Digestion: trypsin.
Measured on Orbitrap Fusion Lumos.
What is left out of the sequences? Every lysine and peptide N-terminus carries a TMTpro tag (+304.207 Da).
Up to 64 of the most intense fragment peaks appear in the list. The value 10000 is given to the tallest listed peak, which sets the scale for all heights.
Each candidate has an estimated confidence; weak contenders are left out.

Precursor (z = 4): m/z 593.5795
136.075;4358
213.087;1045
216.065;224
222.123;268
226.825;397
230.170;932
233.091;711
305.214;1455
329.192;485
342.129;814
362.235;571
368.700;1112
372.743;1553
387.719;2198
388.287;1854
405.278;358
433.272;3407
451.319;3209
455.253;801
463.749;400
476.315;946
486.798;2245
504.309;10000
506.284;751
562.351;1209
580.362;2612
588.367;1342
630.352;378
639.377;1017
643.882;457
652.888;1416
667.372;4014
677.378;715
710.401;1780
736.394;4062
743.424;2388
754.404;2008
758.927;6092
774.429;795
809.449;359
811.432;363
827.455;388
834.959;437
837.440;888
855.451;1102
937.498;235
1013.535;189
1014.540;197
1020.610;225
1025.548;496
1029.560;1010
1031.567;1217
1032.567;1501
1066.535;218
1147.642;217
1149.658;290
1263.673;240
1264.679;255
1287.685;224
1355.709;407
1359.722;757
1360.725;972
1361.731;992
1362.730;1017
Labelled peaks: 451.319 = y1 +K | 580.362 = y2 +E | 743.424 = y3 +Y | 588.367 = y4 2+ +K | 652.888 = y5 2+ +E | 710.401 = y6 2+ +D | 758.927 = y7 2+ +P | 506.284 = y7 3+ | 809.449 = y8 2+ +T | 362.235 = b1 +G | 433.272 = b2 +A | 504.309 = b3 +A | 667.372 = b4 +Y | 754.404 = b5 +S | 855.451 = b6 +T | 562.351 = y2-H2O | 643.882 = y5-H2O 2+ | 736.394 = b5-H2O | 837.440 = b6-H2O | 405.278 = a2 | 476.315 = a3 | 639.377 = a4 | 827.455 = a6 | 213.087 = int. PD | 342.129 = int. PDE | 677.378 = int. DEK | 774.429 = int. PDEK | 937.498 = int. PDEKY | 1066.535 = int. PDEKYE | 136.075 = immonium Y | 305.214 = intact tag
Match: GAAYSTPDEKYEK, 0.99
PTMs: only the fixed ones; Formula: C88[13C]21H170N18[15N]6O33; Monoisotopic mass: 2370.2889 Da; Mass error: +0.0 ppm; Intensity explained: 71%